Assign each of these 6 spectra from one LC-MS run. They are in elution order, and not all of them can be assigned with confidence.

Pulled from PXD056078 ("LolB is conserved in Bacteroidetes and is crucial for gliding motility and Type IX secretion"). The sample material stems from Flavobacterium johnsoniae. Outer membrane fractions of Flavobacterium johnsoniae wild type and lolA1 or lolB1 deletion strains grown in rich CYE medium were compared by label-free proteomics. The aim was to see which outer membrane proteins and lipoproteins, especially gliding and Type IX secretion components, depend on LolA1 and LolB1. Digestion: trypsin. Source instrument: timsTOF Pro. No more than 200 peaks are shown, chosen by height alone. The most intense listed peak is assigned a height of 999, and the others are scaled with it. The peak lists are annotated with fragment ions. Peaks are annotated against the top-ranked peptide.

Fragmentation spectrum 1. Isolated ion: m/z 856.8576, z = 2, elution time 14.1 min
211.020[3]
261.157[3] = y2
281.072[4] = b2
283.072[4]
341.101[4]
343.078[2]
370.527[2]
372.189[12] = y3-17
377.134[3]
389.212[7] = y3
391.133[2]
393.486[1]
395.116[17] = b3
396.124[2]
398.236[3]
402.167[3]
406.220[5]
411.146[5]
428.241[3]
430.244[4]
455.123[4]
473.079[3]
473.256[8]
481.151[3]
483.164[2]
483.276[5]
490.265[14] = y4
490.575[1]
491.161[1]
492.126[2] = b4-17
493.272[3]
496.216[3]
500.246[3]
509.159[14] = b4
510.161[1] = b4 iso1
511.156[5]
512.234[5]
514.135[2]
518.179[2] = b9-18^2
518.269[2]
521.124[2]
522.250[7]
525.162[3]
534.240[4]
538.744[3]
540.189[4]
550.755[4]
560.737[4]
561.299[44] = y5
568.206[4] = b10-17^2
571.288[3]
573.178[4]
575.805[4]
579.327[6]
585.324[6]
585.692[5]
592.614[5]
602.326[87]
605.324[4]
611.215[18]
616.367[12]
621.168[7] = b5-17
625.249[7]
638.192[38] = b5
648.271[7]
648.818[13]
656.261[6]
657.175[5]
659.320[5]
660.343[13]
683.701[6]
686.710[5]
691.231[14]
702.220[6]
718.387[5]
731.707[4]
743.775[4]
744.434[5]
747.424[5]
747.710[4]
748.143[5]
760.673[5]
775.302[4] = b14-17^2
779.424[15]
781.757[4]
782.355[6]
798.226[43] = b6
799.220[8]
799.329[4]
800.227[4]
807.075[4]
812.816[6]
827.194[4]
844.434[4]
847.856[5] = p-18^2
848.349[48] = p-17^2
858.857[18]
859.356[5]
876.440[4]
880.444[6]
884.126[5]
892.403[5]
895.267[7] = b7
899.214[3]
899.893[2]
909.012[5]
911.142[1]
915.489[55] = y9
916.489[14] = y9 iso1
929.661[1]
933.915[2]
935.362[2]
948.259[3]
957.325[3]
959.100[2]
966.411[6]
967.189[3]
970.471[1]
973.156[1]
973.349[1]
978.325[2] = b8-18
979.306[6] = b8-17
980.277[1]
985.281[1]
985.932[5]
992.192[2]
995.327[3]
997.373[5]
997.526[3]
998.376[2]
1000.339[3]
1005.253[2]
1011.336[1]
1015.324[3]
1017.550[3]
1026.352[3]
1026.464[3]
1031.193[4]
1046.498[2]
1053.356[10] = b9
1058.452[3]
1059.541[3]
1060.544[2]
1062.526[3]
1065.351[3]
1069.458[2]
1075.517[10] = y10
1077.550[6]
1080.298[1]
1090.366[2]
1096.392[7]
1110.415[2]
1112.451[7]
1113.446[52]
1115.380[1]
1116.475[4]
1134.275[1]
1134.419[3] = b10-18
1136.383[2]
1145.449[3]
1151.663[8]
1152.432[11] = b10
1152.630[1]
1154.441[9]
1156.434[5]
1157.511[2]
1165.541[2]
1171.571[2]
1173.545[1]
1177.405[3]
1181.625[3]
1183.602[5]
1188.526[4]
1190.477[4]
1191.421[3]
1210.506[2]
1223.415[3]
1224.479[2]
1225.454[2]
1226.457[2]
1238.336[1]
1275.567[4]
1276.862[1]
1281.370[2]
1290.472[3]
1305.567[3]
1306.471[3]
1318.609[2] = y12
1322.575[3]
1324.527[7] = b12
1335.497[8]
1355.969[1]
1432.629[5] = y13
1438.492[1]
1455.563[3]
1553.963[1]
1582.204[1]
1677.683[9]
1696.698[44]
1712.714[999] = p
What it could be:
* C(+39.99)HNNEC(+57.02)PTGVATQNK: tentative

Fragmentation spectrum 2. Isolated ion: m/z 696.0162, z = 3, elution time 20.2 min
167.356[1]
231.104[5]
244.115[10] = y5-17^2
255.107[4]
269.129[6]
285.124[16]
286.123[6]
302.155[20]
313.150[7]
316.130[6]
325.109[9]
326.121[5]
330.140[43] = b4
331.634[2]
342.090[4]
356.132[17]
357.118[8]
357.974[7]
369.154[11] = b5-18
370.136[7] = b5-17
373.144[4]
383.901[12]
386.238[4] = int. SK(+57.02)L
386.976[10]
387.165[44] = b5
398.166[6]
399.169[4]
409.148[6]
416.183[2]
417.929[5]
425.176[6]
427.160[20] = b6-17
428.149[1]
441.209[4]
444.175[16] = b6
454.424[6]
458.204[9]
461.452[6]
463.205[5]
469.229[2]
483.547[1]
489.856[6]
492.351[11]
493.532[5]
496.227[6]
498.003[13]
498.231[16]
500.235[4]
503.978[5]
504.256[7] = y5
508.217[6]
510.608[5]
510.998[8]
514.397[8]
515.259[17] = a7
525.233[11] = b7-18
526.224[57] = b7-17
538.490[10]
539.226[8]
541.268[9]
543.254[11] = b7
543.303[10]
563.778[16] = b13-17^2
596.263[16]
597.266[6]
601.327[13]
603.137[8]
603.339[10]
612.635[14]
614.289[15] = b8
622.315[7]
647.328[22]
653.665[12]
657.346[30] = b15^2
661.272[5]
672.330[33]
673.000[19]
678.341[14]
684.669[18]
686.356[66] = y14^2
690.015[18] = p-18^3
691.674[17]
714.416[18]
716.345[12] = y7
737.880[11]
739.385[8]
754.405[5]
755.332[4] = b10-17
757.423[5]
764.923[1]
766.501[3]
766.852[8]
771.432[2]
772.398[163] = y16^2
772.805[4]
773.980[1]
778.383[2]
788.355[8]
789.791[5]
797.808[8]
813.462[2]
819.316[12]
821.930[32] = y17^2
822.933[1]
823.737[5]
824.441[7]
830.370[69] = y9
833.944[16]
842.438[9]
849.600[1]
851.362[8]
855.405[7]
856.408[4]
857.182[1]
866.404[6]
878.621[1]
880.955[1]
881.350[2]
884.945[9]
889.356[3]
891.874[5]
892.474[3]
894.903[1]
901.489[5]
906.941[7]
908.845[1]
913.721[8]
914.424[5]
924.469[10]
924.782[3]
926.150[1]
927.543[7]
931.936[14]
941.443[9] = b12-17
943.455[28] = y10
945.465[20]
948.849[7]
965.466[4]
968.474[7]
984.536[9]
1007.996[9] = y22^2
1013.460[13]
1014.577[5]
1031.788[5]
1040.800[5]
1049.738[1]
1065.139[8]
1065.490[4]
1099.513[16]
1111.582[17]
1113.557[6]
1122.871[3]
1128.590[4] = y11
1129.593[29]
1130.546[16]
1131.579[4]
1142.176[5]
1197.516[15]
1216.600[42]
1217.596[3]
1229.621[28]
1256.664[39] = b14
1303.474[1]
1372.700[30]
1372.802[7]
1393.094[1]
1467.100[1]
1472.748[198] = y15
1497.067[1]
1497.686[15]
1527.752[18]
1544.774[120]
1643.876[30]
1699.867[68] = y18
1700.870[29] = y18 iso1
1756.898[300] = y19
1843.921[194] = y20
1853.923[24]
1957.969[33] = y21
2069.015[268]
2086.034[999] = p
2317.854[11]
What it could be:
* AGNSGGVATGVSK(+57.02)LGGPDNGGTR: fair

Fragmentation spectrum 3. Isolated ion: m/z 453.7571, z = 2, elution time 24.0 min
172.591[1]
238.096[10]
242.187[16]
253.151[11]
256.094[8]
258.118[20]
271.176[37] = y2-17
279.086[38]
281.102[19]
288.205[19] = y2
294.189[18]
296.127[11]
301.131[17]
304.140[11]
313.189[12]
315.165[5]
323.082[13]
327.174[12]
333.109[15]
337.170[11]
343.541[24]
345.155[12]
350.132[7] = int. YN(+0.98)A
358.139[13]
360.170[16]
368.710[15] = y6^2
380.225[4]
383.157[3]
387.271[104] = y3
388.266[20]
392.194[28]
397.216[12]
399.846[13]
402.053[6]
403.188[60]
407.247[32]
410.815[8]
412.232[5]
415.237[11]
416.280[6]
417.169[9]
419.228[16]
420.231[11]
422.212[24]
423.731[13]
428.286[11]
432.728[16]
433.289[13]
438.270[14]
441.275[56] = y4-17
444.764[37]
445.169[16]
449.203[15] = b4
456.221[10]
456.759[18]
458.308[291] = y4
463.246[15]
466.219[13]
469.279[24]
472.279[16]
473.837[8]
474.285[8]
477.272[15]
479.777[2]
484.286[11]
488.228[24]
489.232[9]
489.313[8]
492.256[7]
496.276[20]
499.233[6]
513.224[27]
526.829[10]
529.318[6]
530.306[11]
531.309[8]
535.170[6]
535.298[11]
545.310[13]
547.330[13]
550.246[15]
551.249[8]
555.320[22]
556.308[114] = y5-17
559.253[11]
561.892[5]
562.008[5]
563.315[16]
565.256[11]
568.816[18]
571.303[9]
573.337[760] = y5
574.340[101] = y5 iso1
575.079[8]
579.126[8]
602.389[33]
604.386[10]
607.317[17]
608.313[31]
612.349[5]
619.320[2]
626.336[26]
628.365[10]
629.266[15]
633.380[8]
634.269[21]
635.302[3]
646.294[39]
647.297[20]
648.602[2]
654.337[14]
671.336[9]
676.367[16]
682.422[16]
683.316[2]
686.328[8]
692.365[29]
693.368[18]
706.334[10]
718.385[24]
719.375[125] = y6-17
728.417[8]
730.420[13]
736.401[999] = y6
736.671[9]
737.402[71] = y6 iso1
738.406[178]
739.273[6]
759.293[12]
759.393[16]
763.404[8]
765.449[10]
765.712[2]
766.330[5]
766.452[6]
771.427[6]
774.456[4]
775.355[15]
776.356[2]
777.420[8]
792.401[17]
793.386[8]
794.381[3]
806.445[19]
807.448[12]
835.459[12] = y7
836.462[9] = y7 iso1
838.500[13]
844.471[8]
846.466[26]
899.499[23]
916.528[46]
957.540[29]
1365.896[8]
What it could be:
* AVYN(+0.98)AVLR: firm

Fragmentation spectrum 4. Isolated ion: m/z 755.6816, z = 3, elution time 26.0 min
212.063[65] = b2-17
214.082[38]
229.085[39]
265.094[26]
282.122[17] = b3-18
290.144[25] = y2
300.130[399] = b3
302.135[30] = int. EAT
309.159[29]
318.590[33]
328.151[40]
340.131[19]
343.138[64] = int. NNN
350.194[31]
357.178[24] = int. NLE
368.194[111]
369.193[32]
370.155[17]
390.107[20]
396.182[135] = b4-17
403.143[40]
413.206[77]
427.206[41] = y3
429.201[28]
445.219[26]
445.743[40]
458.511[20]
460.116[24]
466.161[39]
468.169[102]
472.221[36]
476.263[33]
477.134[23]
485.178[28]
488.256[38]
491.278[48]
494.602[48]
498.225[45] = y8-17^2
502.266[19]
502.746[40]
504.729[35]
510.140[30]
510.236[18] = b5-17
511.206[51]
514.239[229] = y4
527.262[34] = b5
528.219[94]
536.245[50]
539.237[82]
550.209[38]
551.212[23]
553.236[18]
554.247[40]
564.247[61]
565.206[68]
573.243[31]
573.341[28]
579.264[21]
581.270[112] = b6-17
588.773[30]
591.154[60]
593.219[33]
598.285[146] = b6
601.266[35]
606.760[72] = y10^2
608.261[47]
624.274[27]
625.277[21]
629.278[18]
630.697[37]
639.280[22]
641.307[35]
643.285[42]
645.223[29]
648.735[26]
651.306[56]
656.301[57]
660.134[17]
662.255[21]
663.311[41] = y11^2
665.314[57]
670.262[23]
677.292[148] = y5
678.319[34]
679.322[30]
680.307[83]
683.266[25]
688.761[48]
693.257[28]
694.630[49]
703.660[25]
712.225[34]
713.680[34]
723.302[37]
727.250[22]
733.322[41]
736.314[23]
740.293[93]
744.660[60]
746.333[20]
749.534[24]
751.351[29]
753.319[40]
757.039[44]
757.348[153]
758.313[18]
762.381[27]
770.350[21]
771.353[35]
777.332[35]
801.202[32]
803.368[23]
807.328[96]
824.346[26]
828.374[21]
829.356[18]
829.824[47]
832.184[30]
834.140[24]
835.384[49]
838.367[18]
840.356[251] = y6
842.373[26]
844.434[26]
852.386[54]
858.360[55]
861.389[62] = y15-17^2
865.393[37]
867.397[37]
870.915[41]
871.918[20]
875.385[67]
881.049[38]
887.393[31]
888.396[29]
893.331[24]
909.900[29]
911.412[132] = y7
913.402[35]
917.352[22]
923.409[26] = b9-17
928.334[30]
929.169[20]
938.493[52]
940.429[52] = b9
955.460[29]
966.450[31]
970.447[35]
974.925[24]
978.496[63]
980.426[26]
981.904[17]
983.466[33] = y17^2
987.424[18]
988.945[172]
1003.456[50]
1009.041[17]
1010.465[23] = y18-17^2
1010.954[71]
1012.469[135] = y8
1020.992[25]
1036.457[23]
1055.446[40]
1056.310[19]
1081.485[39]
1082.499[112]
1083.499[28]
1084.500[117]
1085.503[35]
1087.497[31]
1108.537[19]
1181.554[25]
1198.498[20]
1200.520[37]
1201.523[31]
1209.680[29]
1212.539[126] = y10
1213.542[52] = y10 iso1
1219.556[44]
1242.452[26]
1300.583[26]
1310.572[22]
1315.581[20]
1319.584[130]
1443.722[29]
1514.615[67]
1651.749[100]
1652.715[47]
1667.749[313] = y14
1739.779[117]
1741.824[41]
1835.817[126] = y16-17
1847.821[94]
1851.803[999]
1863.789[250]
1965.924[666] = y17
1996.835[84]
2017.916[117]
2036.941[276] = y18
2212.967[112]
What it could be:
* NNAINANNNLEATAYYSHDR: firm

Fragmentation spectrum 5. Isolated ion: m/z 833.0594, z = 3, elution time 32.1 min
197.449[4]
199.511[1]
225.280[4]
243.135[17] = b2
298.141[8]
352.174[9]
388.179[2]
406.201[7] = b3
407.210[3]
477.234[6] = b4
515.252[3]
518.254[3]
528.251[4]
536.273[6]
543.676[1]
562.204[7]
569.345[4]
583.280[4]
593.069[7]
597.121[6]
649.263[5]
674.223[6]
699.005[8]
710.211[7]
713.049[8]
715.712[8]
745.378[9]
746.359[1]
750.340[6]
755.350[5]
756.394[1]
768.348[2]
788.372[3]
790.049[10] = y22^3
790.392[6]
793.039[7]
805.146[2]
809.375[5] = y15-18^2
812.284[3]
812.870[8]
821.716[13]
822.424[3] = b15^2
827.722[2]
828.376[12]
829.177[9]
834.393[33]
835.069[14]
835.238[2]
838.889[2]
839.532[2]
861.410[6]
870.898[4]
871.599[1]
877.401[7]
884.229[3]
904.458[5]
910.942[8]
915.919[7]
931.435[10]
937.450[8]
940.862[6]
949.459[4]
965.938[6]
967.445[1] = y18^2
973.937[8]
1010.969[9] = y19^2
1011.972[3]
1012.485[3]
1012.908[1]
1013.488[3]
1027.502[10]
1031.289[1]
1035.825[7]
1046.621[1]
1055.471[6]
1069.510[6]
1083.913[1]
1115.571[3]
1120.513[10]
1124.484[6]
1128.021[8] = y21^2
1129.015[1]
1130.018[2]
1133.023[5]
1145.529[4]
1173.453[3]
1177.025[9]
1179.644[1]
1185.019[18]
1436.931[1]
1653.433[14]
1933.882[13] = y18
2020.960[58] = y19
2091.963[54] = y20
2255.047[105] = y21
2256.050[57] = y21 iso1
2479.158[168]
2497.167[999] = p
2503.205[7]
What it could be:
* ELYASNALQTTHNLSAQGNLGEK with a calcium ion in place of two protons (+37.947 Da); the site is not settled: tentative

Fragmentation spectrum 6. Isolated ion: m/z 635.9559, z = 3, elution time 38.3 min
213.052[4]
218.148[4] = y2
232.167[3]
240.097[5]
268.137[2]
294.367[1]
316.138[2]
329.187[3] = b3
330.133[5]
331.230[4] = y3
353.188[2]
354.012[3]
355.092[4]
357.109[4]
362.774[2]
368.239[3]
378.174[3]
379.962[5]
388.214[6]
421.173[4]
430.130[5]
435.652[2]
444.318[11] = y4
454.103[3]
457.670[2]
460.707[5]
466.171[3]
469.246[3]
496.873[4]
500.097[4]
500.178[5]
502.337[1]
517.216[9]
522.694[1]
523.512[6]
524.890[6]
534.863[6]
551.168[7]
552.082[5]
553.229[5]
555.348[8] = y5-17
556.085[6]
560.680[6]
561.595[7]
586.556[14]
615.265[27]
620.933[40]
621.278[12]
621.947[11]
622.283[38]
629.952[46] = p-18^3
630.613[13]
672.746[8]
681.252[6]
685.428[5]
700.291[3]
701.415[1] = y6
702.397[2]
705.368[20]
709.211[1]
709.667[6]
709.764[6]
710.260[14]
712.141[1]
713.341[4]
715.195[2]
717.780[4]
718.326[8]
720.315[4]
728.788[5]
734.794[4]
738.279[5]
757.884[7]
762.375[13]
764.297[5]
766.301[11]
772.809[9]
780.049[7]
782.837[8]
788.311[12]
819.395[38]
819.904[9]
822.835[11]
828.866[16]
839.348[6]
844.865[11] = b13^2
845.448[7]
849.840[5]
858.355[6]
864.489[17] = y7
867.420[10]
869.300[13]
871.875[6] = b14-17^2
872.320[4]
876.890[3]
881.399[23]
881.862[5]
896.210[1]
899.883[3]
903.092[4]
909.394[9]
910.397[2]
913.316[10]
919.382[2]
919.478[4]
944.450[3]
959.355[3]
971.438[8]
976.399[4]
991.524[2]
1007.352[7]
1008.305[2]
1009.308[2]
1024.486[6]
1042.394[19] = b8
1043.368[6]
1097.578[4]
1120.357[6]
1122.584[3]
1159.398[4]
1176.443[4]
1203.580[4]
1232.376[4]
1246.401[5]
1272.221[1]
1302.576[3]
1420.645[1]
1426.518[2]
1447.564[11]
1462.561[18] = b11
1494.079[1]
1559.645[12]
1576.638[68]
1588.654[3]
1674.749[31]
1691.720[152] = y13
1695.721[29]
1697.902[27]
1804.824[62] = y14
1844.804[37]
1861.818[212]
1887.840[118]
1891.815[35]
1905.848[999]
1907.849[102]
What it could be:
* TLNDM(+15.99)RQEYEQLIAK with a calcium ion in place of two protons (+37.947 Da); the site is not settled: tentative